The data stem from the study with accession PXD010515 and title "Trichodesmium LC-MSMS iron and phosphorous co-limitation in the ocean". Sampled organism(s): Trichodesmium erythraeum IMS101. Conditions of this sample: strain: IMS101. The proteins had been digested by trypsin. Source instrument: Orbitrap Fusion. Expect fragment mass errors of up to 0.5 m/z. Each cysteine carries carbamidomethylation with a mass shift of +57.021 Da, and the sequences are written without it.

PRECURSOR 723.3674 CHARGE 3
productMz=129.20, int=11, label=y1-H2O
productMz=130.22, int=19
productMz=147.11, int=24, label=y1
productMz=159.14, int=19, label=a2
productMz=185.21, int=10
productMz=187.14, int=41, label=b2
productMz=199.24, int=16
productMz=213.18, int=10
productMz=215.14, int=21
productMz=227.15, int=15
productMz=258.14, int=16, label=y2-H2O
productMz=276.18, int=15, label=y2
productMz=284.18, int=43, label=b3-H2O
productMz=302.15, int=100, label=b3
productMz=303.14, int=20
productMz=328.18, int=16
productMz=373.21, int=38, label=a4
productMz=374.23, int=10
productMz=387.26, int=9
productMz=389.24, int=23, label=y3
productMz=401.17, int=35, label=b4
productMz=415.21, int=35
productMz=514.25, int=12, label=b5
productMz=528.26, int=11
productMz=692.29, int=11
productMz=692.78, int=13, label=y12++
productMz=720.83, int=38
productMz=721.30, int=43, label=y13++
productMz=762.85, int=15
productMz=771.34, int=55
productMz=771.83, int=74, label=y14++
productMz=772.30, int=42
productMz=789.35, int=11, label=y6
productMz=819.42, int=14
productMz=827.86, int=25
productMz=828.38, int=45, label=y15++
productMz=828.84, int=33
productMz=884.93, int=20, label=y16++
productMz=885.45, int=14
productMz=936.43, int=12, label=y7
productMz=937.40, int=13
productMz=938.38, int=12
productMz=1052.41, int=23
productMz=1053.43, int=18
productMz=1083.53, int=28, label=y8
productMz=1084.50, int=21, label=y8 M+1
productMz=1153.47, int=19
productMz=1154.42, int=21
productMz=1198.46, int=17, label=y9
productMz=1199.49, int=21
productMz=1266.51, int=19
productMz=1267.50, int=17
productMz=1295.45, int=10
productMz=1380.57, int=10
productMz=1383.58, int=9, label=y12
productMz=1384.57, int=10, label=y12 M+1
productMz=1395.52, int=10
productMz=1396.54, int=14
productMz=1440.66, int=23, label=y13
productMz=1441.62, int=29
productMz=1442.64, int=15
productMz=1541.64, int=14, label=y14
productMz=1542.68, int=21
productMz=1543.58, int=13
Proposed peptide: VSDVILTGGGADFFREDLEK
Confidence in the match: near certain
Chemical formula: C96H150N24O33; Calculated mass: 2167.0797 Da; Precursor error: +0.3 ppm; Precursor neutral mass: 2167.080 Da; Residues the ladder does not order: V1-S2, G9-A11, R15-D17